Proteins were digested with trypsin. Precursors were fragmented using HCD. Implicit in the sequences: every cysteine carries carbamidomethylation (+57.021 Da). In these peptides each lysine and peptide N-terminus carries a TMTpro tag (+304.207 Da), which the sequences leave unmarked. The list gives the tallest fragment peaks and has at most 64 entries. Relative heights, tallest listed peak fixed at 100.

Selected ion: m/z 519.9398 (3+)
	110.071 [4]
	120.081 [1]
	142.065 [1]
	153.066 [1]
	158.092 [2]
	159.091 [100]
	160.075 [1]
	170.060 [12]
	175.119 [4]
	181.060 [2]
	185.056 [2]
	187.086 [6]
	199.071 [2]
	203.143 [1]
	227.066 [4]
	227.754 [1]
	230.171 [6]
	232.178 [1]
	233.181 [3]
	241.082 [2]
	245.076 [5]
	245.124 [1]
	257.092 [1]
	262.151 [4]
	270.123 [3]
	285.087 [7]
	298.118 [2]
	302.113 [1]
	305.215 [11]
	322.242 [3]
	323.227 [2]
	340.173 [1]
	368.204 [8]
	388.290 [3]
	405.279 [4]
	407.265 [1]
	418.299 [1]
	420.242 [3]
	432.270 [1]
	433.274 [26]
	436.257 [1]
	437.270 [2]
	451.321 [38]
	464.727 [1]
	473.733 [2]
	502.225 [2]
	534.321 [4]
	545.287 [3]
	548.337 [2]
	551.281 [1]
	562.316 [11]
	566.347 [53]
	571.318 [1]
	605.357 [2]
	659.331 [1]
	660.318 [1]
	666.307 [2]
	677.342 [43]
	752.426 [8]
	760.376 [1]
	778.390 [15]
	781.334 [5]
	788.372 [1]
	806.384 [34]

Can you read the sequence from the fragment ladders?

Precursor m/z 519.9398 at 3+ works out to 1556.798 Da neutral mass.

y ions read from the C-terminal end; the starting point is water plus a proton (19.018):
y1 451.321: +432.303 = K(+304.21)
y2 566.347: +115.026 = D
y3 752.426: +186.079 = W
How far from the last y ion to MH+? 805.38 = a gap, not read here

Reading the b ions from the N-terminus, with a proton (1.007) as the start:
b1 433.274: +432.267 = Q with the terminal +304.21
b2 562.316: +129.042 = E
b3 677.342: +115.026 = D
b4 806.384: +129.042 = E
Interval from the last b ion to the full peptide (MH+ less H2O): 733.41 = a gap, not read here

Match: QEDEWDK, calculated mass 1556.797 Da.

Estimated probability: 0.99
Fragment ions:
- 159.091: imm(W)
- 227.066: internal ED-H2O
- 245.076: internal ED
- 302.113: internal WD
- 305.215: intact tag
- 368.204: y3-NH3^2
- 405.279: a1
- 433.274: b1
- 451.321: y1
- 534.321: a2
- 545.287: b2-NH3
- 548.337: y2-H2O
- 562.316: b2
- 566.347: y2
- 659.331: b3-H2O
- 660.318: b3-NH3
- 677.342: b3
- 752.426: y3
- 778.390: a4
- 788.372: b4-H2O
- 806.384: b4